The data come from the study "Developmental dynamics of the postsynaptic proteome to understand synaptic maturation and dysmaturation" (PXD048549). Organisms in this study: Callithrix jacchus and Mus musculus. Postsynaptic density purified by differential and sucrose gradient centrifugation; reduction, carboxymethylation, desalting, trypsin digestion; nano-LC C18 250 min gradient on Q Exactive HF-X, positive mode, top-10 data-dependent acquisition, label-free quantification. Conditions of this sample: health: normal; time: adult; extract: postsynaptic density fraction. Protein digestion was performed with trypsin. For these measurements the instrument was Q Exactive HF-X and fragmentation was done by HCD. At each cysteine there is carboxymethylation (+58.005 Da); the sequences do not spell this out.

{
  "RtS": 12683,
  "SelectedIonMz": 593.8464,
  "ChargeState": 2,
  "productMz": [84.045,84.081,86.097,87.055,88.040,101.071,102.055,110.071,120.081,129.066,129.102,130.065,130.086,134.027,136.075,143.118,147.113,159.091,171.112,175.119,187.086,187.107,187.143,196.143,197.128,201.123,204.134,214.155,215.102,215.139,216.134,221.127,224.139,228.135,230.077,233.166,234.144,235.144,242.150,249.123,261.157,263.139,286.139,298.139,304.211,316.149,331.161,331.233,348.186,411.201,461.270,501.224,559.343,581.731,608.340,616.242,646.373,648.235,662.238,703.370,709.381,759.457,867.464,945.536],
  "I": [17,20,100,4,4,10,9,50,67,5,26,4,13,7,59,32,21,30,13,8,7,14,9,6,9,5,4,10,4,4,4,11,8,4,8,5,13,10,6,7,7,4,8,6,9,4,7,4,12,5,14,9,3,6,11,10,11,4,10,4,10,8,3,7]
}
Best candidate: QLWLSVEALK
Certainty: probable, 90%
Modified residues: none | Molecular formula: C56H91N13O15 | Precursor mass error: +2.1 ppm | Bond coverage: 6 of 9 | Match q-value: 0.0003 | Precursor neutral mass: 1185.678 Da | Order not fixed by the main ion series: Q1-L2, V6-E7, A8-L9
Matched peaks: {"84.045": "Imm-E-H2O", "84.081": "Imm-K-NH3", "86.097": "Imm-L/I", "101.071": "a1", "102.055": "Imm-E", "129.102": "y1-H2O", "130.086": "y1-NH3", "147.113": "y1", "159.091": "Imm-W", "214.155": "a2", "224.139": "b2-H2O", "242.150": "b2", "298.139": "int(SVE-H2O)", "316.149": "int(SVE)", "331.233": "y3", "411.201": "b3-NH3", "559.343": "y5", "646.373": "y6", "759.457": "y7", "945.536": "y8"}